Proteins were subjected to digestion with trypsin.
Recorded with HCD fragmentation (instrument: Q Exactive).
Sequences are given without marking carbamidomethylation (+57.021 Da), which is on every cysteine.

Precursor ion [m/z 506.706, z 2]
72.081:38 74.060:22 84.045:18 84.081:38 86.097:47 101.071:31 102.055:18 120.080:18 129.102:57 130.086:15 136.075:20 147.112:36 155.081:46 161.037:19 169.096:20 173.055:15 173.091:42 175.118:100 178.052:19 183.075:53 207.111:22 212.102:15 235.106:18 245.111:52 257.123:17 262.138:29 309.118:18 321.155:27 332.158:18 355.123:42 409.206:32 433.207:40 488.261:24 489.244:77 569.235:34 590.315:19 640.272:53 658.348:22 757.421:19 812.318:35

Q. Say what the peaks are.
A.
147.112	y1 +K
262.138	y2 +N[+0.9840]
409.206	y3 +F
569.235	y4 +C
640.272	y5 +A
812.318	y7 +GD
129.102	y1-H2O
130.086	y1-NH3
245.111	y2-NH3
183.075	b2-H2O
355.123	b4-H2O
102.055	a1
173.091	a2
84.045	imm E-H2O
84.081	imm K-NH3
120.080	imm F

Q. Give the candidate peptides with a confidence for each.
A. EAGDACFN[+0.9840]K (prob. 99%)

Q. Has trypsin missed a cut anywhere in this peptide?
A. Zero missed sites.